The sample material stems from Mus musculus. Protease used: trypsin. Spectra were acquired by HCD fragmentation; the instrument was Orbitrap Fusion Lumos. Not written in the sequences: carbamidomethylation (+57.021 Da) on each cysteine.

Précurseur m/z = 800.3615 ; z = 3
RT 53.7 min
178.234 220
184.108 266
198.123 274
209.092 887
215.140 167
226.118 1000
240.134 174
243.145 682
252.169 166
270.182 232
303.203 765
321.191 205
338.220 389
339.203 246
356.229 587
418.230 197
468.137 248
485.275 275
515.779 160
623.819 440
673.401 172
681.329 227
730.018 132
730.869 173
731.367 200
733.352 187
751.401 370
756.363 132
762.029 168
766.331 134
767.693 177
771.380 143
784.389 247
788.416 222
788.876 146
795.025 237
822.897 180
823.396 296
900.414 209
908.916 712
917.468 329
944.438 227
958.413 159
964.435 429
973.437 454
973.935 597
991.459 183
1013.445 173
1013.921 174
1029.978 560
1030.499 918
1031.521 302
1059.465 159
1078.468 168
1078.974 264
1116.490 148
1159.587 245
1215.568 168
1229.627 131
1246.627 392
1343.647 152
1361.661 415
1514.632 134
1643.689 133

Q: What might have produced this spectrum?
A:
1. NKLEGDS(ph)DVDSELEDRVDGVK (very high)

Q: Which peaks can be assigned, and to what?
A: y3 at 303.203; y4 at 418.230; y6 at 673.401; y7 at 788.416; y8 at 917.468; y9^2 at 515.779; y10 at 1159.587; y11 at 1246.627; y11^2 at 623.819; y12 at 1361.661; y12^2 at 681.329; y13^2 at 730.869; y19^2 at 1078.974; b2 at 243.145; b3 at 356.229; b4 at 485.275; y12-18 at 1343.647; y15-98^2 at 822.897; y17-98^2 at 908.916; y18-98^2 at 973.437; y18-17^2 at 1013.921; y19-98^2 at 1029.978; b2-17 at 226.118; b3-18 at 338.220; b3-17 at 339.203; precursor-98^3 at 767.693; y13^2 M+1 at 731.367; y15-98^2 M+1 at 823.396; y18-98^2 M+1 at 973.935

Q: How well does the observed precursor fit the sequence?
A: m/z (calc) = 800.3585; error = +3.7 ppm.